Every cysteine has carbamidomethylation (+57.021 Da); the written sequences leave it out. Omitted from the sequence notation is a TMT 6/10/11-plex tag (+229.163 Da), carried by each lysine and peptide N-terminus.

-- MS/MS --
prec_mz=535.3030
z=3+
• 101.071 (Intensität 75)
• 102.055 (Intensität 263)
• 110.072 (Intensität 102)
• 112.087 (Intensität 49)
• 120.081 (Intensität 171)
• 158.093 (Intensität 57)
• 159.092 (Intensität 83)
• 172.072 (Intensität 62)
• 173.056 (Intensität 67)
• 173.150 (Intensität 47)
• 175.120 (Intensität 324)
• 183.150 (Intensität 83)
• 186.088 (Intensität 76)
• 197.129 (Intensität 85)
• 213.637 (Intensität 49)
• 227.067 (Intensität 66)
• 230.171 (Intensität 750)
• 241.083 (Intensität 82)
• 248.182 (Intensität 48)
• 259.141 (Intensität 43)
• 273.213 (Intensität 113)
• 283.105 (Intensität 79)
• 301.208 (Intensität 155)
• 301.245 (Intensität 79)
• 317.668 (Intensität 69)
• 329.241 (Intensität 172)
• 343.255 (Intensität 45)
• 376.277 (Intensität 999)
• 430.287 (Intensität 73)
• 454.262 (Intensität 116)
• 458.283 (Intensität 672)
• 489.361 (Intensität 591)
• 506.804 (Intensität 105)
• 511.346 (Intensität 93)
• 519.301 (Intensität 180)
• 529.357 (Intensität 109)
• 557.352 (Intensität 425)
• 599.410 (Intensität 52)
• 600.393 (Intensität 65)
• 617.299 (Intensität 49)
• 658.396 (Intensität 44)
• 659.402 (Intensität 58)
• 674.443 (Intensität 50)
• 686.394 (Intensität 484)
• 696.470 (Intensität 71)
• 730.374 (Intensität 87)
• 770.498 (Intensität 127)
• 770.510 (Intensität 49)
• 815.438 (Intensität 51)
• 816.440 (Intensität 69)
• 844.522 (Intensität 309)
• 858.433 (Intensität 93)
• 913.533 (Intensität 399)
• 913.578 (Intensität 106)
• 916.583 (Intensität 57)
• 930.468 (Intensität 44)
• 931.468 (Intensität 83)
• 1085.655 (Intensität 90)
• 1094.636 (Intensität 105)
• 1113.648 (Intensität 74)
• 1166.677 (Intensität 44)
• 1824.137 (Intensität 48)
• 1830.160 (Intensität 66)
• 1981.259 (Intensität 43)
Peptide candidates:
#1 VEVEEDGQLK - secure, 99%
Modified residues: only the fixed ones
Formula: C64[13C]8H120N14[15N]2O24
Calculated mass: 1602.8870 Da
Precursor error: +0.1 ppm
Cleavages seen: 8 of 9
Residues whose order the peaks leave open: G7-Q8
Assigned peaks:
imm. Q	101.071
imm. E	102.055
int. GQ-CO	158.093
int. DG	173.056
int. GQ	186.088
tag ion	230.171
a1	301.245
b1	329.241
y1	376.277
a2	430.287
b2	458.283
y2	489.361
a3	529.357
b3	557.352
y3-H2O	599.410
y3-NH3	600.393
a4	658.396
y4	674.443
b4	686.394
b5	815.438
b6	930.468

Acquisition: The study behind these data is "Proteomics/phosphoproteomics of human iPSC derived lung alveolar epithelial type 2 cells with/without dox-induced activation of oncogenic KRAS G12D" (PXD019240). Sample: Homo sapiens. Sample details: strain: iPSC line with NKX2-1 GFP and SFTPC tdTomato reporters; material: iPSC-derived alveolar epithelial type 2 cells; genotype: doxycycline-inducible KRAS G12D in AAVS1; extract: whole proteome; tmt mix: doxycycline vs vehicle. The protease used was trypsin. The measurements were made on Q Exactive HF-X. The software merged each recognised isotope cluster into one peak at charge 1.